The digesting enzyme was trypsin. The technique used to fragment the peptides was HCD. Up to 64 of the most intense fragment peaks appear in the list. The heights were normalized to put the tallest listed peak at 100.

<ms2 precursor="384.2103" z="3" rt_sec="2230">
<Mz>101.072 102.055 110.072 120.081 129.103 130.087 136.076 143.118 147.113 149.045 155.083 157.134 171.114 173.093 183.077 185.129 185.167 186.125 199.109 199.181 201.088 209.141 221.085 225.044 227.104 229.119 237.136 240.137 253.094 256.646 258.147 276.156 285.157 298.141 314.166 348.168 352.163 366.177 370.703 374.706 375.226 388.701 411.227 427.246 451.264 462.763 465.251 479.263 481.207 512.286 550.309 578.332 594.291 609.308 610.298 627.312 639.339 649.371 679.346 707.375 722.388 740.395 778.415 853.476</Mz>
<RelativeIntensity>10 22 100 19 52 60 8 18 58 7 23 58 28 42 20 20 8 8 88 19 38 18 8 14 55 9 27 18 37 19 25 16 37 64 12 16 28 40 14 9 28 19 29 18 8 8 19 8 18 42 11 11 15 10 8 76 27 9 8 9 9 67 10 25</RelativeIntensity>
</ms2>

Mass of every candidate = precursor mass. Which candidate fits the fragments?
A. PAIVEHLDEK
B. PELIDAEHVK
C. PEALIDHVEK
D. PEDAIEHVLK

C (PEALIDHVEK). Matches among the b and y ions: 2 for A, 6 for B, 16 for C and 3 for D.

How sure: 0.99
Peak assignments: {"immonium E": 102.055, "immonium H": 110.072, "y1-H2O": 129.103, "y1-NH3": 130.087, "y1": 147.113, "internal AL-CO": 157.134, "internal EA-CO": 173.093, "internal EA-H2O": 183.077, "internal AL": 185.129, "a2": 199.109, "internal EA": 201.088, "internal HV-CO": 209.141, "b2": 227.104, "internal ID": 229.119, "internal HV": 237.136, "internal DH": 253.094, "y4^2": 256.646, "y2-H2O": 258.147, "y2": 276.156, "b3": 298.141, "internal DHV": 352.163, "internal IDH": 366.177, "y6^2": 370.703, "y3": 375.226, "b7^2": 388.701, "b4": 411.227, "y7^2": 427.246, "y8^2": 462.763, "internal IDHV": 465.251, "internal LIDH": 479.263, "internal DHVE": 481.207, "y4": 512.286, "y5-H2O": 609.308, "y5": 627.312, "b6": 639.339, "y6-H2O": 722.388, "y6": 740.395, "y7": 853.476}